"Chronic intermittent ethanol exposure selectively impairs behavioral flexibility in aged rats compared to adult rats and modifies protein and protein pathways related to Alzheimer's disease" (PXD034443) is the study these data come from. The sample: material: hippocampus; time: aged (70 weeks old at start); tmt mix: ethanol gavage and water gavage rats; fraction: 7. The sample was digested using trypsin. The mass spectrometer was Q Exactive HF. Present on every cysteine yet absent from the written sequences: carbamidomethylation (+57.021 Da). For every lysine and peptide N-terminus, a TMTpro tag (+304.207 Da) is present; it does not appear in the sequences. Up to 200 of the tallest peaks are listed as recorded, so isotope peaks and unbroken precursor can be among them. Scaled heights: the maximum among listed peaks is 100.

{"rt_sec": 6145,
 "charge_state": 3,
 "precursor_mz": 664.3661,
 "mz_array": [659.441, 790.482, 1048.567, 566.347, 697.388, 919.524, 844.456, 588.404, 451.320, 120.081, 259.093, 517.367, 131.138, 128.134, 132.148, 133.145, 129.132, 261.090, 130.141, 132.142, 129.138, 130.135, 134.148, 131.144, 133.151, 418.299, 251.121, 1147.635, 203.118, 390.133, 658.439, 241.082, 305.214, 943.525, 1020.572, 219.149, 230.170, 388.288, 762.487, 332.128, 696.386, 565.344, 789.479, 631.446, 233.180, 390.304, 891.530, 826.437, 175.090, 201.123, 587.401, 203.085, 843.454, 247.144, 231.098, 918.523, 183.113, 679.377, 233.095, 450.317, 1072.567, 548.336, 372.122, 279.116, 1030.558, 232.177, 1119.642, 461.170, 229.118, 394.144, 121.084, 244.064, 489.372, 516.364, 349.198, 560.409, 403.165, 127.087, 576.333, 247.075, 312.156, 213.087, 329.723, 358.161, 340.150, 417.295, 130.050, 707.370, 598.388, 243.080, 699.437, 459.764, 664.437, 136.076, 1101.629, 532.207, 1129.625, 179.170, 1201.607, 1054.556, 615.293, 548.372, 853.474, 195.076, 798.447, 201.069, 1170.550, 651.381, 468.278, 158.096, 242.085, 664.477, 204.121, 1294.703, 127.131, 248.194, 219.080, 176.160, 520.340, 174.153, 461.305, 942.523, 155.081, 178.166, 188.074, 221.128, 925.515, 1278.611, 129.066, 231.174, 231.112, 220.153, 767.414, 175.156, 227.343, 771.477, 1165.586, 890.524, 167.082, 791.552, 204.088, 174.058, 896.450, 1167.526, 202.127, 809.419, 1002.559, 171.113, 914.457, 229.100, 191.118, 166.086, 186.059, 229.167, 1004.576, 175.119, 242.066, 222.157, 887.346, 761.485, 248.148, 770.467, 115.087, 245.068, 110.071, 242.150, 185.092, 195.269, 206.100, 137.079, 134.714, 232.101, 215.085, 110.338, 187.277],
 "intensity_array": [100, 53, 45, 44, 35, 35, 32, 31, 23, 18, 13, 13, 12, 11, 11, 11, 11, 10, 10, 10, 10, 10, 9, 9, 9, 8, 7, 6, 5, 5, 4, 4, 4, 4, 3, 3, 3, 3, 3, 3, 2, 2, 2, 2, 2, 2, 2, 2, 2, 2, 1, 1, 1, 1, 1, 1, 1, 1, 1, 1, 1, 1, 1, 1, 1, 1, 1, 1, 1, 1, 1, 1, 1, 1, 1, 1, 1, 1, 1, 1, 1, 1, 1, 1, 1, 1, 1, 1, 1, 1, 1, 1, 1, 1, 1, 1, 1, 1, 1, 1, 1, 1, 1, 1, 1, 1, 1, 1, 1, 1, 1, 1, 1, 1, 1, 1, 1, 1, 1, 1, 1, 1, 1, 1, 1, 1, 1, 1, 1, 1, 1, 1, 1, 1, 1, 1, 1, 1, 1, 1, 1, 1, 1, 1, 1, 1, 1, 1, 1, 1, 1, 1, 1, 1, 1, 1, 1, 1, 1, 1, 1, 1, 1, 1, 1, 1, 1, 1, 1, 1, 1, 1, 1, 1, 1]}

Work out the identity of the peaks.
451.320 y_1 +K
566.347 y_2 +D
697.388 y_3 +M
349.198 y_3^2
844.456 y_4 +F
943.525 y_5 +V
1072.567 y_6 +E
1201.607 y_7 +E
418.299 b_1 +L
517.367 b_2 +V
588.404 b_3 +A
659.441 b_4 +A
790.482 b_5 +M
919.524 b_6 +E
1048.567 b_7 +E
1147.635 b_8 +V
1294.703 b_9 +F
548.336 y_2-H2O
679.377 y_3-H2O
925.515 y_5-H2O
1054.556 y_6-H2O
1030.558 b_7-H2O
1129.625 b_8-H2O
390.304 a_1
489.372 a_2
560.409 a_3
631.446 a_4
762.487 a_5
891.530 a_6
1020.572 a_7
1119.642 a_8
171.113 int VA
175.090 int AM-CO
201.123 int EV-CO
203.085 int AM
219.080 int MD-CO
219.149 int VF-CO
229.118 int EV
231.098 int EE-CO
233.095 int ME-CO
241.082 int EE-H2O
242.150 int VAA
243.080 int ME-H2O
247.075 int MD
247.144 int VF
251.121 int FM-CO
259.093 int EE
261.090 int ME
279.116 int FM
332.128 int AME
340.150 int EEV-H2O
358.161 int EEV
372.122 int MEE-H2O
390.133 int MEE
394.144 int FMD
403.165 int AAME
461.170 int AMEE
120.081 Imm-F
305.214 tag ion
127.131 tag reporter
128.134 tag reporter
129.132 tag reporter
129.138 tag reporter
130.135 tag reporter
130.141 tag reporter
131.138 tag reporter
131.144 tag reporter
132.142 tag reporter
132.148 tag reporter
133.145 tag reporter
133.151 tag reporter
134.148 tag reporter
121.084 Imm-F M+1
202.127 int EV-CO M+1
204.088 int AM M+1
220.153 int VF-CO M+1
232.101 int EE-CO M+1
242.085 int EE-H2O M+1
248.148 int VF M+1

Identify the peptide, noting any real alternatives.
LVAAMEEVFMDK (prob. 99%)

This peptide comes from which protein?
Deubiquitinating protein VCPIP1 (Vcpip1, Q8CF97), residues 412 to 423.

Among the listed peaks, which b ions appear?
b1, b2, b3, b4, b5, b6, b7, b8 and b9.

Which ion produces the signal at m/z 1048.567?
m/z 1048.567 = b_7; the first 7 residues (LVAAMEE), charge 1+.

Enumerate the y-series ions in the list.
y1, y2, y3, y4, y5, y6 and y7.